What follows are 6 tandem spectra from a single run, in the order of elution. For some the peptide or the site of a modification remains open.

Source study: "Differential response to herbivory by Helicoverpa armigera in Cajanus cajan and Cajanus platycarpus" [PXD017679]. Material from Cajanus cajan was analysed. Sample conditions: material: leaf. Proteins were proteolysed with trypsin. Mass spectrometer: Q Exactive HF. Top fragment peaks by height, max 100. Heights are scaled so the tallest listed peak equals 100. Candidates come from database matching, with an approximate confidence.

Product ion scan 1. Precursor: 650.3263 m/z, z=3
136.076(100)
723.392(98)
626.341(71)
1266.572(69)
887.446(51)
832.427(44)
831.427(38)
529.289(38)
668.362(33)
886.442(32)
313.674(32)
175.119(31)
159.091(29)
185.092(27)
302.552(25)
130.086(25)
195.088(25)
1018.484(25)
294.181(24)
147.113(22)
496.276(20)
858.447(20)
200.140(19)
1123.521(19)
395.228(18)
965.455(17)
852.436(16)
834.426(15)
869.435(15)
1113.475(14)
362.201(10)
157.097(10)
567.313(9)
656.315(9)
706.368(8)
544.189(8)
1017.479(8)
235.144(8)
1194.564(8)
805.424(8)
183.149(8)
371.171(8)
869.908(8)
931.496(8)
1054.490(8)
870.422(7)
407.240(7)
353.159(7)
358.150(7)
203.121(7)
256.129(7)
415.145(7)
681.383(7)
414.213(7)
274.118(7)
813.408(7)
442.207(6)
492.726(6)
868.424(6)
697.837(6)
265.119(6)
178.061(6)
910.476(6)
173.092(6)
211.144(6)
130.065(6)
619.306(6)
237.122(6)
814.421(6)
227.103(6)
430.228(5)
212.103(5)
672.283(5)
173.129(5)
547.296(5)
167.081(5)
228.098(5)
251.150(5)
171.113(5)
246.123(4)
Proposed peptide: IPSWAKPDSN(+0.98)EPPPWAR (95%)
Modified residues: deamidation on N10 | Source protein: Uncharacterized protein (KK1_000982, A0A151SJ30) | Protein's organism: Cajanus cajan | Neutral mass: 1947.957 Da
Assignments: 159.091 (imm. W), 175.119 (y1), 183.149 (a2), 211.144 (b2), 313.674 (y5++), 353.159 (internal PSW-H2O), 362.201 (y6++), 371.171 (internal PSW), 415.145 (internal PDSN(+0.98)), 442.207 (internal PSWA), 529.289 (y4), 544.189 (internal PDSN(+0.98)E), 626.341 (y5), 697.837 (y12++), 706.368 (y6-NH3), 723.392 (y6), 834.426 (y7-H2O), 852.436 (y7), 869.908 (y15++), 1054.490 (y9), 1266.572 (y11)

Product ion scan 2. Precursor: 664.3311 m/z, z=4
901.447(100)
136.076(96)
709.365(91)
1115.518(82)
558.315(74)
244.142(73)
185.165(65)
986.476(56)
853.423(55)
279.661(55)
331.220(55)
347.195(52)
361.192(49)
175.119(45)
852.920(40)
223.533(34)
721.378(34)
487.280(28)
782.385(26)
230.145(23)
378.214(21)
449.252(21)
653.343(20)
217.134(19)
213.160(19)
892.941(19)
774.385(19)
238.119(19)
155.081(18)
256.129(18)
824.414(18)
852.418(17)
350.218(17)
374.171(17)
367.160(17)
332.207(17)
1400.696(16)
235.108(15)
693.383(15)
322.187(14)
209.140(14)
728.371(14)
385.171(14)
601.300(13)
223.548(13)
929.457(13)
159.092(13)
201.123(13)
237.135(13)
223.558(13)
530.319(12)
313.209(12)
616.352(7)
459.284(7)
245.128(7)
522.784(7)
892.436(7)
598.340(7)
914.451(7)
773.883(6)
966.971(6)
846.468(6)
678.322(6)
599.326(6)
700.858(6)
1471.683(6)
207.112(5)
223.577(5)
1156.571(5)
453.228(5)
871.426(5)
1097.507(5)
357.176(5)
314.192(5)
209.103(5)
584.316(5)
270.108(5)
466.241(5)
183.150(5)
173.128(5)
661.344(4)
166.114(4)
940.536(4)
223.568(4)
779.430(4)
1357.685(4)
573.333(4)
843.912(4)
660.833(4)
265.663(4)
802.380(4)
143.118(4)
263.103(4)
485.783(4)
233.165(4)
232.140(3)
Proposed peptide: HVLHAYMPGTEPFELWEGLDRR picked at isotope +1 (99%)
Modified residues: none | Source protein: Amine oxidase domain-containing protein (KK1_025994, A0A151SBF7) | Protein's organism: Cajanus cajan | Neutral mass: 2653.295 Da (M+1 peak)
Assignments: 136.076 (imm. Y), 155.081 (internal PG), 159.092 (imm. W), 166.114 (y2++), 175.119 (y1), 185.165 (internal VL-CO), 207.112 (internal AY-CO), 209.103 (internal HA), 209.140 (a2), 213.160 (internal VL), 217.134 (internal PF-CO), 235.108 (internal AY), 237.135 (b2), 238.119 (internal PGT-H2O), 244.142 (b4++), 245.128 (internal PF), 256.129 (internal PGT), 279.661 (b5++), 313.209 (y2-H2O), 314.192 (y2-NH3), 322.187 (internal LHA), 331.220 (y2), 332.207 (b3-H2O), 350.218 (b3), 361.192 (b6++), 374.171 (internal EPF), 385.171 (internal PGTE), 459.284 (a4), 466.241 (y7++), 487.280 (b4), 522.784 (y8++), 530.319 (a5), 558.315 (b5), 598.340 (y5-H2O), 599.326 (y5-NH3), 601.300 (y15+++), 616.352 (y5), 660.833 (y10++), 693.383 (a6), 700.858 (y11-NH3++), 709.365 (y11++), 721.378 (b6), 728.371 (y6-NH3), 773.883 (y12++), 774.385 (y12++ iso1), 802.380 (internal PFELWE), 824.414 (y13++), 843.912 (y14-H2O++), 852.418 (b7), 852.920 (y14++), 853.423 (y14++ iso1), 892.436 (y15-H2O++), 892.941 (y15-NH3++), 901.447 (y15++), 914.451 (y7-NH3), 966.971 (y16++), 1156.571 (y9-NH3), 1400.696 (y11-NH3)

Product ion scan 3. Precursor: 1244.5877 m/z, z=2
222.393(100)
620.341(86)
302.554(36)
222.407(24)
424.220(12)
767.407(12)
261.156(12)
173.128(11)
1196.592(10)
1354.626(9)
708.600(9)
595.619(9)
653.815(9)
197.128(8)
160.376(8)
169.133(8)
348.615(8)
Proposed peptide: SILNNDDLYNEAASEAFPVYNK picked at isotope +1 (60%); anything else (40%)
Neutral mass: 2487.161 Da (M+1 peak)
Assignments: 173.128 (a2), 261.156 (y2), 424.220 (y3), 620.341 (y5), 767.407 (y6), 1196.592 (y11)

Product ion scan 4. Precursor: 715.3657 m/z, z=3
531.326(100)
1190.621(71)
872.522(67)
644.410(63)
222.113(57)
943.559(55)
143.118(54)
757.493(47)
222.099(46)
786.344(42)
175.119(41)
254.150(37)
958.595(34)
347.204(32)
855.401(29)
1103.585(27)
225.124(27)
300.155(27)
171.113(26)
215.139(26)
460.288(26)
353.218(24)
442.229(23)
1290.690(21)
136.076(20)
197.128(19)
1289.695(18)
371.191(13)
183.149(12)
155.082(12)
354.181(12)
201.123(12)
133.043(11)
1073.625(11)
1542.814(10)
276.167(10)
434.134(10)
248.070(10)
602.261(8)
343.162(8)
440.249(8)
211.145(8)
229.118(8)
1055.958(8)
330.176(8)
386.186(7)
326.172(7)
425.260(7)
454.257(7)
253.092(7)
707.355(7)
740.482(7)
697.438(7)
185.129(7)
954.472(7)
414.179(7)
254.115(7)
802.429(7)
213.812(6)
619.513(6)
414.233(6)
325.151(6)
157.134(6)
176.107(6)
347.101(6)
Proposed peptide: AVEAAC(+57.02)PGVVSC(+57.02)ADILALATR (99%)
Modified residues: carbamidomethylation on C6 and carbamidomethylation on C12 | Source protein: Peroxidase (KK1_031987, A0A151RV49) | Protein's organism: Cajanus cajan | Neutral mass: 2143.075 Da
Assignments: 133.043 (imm. C(cam)), 143.118 (a2), 155.082 (internal PG), 157.134 (internal LA-CO), 171.113 (b2), 175.119 (y1), 185.129 (internal LA), 201.123 (internal VE-CO), 229.118 (internal VE), 248.070 (internal SC(+57.02)), 254.150 (internal PGV), 276.167 (y2), 300.155 (b3), 330.176 (y3-NH3), 347.101 (internal C(+57.02)AD), 347.204 (y3), 353.218 (internal PGVV), 371.191 (b4), 414.179 (internal C(+57.02)PGV), 414.233 (a5), 434.134 (internal SC(+57.02)AD), 440.249 (internal PGVVS), 442.229 (b5), 460.288 (y4), 531.326 (y5), 602.261 (b6), 644.410 (y6), 757.493 (y7), 855.401 (b9), 872.522 (y8), 943.559 (y9), 954.472 (b10), 1103.585 (y10), 1190.621 (y11), 1289.695 (y12), 1290.690 (y12 iso1)

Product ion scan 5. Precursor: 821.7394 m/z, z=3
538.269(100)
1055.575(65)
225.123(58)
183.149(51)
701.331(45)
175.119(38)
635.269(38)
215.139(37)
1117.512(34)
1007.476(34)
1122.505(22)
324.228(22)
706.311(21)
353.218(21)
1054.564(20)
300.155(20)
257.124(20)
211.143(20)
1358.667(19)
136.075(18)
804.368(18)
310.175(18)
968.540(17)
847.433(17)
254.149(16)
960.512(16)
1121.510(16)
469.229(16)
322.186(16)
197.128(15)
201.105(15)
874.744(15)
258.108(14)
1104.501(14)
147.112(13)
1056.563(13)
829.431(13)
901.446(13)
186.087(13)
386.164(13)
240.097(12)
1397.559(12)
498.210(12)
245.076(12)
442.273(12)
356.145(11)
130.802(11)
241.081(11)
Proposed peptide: AGQEPEEIIHQISETVYPMYK picked at isotope +1 (90%)
Modified residues: none | Neutral mass: 2462.196 Da (M+1 peak)
Assignments: 136.075 (imm. Y), 147.112 (y1), 240.097 (b3-NH3), 257.124 (b3), 310.175 (y2), 356.145 (internal EPE), 386.164 (b4), 469.229 (internal PEEI), 538.269 (y4), 701.331 (y5), 901.446 (y7), 1117.512 (y9), 1358.667 (y11)

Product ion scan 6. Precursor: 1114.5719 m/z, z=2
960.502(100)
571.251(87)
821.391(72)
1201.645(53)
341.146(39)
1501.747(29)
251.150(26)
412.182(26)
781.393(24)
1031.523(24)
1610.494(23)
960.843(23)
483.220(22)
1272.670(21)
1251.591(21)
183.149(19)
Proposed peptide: LHPGGPFDPLGLANDPDQAALL (90%)
Modified residues: none | Neutral mass: 2227.129 Da
Assignments: 251.150 (b2), 341.146 (internal PDQ), 412.182 (internal PDQA), 483.220 (internal PDQAA), 571.251 (internal PGGPFD), 821.391 (b8), 1031.523 (b10), 1201.645 (b12), 1272.670 (b13), 1501.747 (b15)